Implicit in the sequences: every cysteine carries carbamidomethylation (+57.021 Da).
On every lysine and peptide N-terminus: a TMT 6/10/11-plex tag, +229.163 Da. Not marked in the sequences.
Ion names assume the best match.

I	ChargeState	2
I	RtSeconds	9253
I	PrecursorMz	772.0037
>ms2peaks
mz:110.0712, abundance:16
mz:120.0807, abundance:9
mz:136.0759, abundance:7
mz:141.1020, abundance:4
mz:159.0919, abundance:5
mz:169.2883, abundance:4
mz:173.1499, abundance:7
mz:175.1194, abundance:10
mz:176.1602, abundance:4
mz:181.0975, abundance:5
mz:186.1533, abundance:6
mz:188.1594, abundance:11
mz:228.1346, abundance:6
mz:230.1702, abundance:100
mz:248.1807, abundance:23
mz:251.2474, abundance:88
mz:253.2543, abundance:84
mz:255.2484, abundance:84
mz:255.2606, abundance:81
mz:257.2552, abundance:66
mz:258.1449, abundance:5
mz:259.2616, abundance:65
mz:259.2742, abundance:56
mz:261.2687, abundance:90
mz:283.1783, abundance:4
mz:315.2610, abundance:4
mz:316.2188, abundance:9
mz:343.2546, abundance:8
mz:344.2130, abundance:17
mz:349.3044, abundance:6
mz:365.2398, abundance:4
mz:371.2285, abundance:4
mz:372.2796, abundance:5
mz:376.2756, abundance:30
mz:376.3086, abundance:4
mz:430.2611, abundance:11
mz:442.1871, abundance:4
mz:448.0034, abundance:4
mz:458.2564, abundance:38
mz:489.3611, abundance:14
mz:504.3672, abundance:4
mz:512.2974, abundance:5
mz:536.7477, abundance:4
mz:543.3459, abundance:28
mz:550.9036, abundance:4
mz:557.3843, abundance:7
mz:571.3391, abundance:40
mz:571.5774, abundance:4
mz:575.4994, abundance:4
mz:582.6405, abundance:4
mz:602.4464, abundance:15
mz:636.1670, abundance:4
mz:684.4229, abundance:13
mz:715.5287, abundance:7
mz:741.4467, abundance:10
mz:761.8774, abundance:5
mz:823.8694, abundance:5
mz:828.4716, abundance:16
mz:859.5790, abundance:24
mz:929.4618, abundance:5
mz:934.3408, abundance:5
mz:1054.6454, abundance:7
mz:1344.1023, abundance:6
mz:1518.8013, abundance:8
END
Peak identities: 376.2756: y1; 489.3611: y2; 602.4464: y3; 715.5287: y4; 859.5790: y6; 344.2130: b1; 458.2564: b2; 571.3391: b3; 684.4229: b4; 741.4467: b5; 828.4716: b6; 1054.6454: b8; 316.2188: a1; 430.2611: a2; 543.3459: a3; 258.1449: int. IGS; 371.2285: int. LIGS; 230.1702: whole tag
Likeliest peptide: NNLIGSLLIK (prob. 99%)
PTMs: only the fixed ones | Formula: C65[13C]8H129N15[15N]2O18 | Precursor mass error: +1.2 ppm | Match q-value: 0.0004 | Source protein: Vitellogenin domain-containing protein (MGAL_10B060088, A0A8B6F476) | Protein positions: 3858-3867 | Taxon: Mytilus galloprovincialis | Precursor neutral mass: 1541.993 Da | Residues whose order the peaks leave open: none

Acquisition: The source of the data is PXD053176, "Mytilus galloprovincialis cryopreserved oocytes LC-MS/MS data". Sampled organism(s): Mytilus galloprovincialis. Recorded for this sample: material: oocytes; multiplexed conditions: seawater control, DMSO 1.5 M, ethylene glycol 1.5 M, each cryoprotectant with flash freezing or monitored slow freezing; fraction: 8. Digested with trypsin. MS instrument: LTQ Orbitrap Elite.